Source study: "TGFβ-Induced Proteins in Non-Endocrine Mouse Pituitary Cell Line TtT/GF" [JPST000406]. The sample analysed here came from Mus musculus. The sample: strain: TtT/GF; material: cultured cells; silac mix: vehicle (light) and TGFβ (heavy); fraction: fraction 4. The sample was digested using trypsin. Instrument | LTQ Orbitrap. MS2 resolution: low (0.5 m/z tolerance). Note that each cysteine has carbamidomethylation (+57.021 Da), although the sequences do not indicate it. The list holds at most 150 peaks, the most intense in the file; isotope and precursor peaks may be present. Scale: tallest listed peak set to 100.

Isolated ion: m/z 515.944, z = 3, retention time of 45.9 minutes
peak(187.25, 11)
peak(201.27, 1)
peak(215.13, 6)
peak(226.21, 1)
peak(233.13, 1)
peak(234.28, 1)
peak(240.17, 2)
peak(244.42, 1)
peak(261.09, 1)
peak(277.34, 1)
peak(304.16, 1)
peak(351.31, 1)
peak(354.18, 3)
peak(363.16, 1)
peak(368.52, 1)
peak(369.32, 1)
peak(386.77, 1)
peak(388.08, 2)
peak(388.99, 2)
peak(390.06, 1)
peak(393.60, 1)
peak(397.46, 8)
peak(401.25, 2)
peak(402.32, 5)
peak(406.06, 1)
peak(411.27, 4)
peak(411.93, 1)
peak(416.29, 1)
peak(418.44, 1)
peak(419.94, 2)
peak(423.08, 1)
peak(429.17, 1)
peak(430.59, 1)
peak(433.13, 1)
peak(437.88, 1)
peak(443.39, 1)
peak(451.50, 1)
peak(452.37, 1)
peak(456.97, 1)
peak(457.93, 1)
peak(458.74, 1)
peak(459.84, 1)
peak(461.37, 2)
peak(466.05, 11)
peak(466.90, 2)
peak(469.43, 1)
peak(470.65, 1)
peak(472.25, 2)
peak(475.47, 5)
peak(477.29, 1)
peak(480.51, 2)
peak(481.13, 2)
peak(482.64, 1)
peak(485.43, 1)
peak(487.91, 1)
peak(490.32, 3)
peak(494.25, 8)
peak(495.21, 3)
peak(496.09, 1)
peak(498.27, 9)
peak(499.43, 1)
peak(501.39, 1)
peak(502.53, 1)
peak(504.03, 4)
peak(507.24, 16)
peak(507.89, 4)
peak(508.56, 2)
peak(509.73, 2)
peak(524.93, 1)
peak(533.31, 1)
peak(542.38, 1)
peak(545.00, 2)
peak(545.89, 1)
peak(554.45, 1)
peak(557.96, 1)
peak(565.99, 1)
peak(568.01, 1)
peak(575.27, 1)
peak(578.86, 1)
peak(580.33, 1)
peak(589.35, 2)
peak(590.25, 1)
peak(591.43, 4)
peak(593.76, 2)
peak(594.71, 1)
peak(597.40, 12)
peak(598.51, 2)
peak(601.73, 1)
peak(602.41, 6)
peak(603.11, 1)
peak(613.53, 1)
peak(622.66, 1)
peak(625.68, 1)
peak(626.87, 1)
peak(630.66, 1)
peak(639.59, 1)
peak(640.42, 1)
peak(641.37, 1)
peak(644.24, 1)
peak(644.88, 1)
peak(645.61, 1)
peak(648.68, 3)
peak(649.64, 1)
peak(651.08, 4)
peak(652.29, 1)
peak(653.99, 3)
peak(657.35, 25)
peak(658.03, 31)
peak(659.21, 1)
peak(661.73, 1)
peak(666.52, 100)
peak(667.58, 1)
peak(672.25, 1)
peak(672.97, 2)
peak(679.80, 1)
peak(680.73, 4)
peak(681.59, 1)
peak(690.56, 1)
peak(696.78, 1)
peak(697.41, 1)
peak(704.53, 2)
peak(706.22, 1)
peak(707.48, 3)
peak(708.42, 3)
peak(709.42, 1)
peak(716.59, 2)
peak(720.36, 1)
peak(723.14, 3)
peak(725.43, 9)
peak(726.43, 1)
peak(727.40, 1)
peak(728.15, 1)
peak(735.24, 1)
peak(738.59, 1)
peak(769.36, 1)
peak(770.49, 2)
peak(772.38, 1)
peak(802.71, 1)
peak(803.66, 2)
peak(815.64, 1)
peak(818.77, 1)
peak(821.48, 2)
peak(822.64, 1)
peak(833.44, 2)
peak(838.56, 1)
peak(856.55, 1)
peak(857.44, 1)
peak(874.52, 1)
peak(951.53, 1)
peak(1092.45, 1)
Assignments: y2 +SK[Label:13C(6)] at 240.17, y4 +EE at 498.27, y5 +V at 597.40, y6 +Q at 725.43, y7^2+ +L at 419.94, y10^2+ +DHL at 602.41, y11^2+ +Q at 666.52, y12^2+ +I at 723.14, b2 +TI at 215.13, b7 at 821.48, b8^2+ +Q at 475.47, b11^2+ +VEE at 653.99, y11-H2O^2+ at 657.35, a2 at 187.25, y4 iso1 at 499.43, y5 iso1 at 598.51, y6 iso1 at 726.43, b7 iso1 at 822.64
Proposed peptide: TIQDHLLQVEESK[Label:13C(6)]
Confidence in the match: 99%
Also possible: none close
Molecular formula: C60[13C]6H110N18O24 | Monoisotopic mass: 1544.8142 Da | Share of listed intensity explained: 46% | Bonds covered: 8 of 12 | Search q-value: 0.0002 | Taxon: Mus musculus | Observed mass: 1544.810 Da | Order taken from the database: D4-L6, S12-K13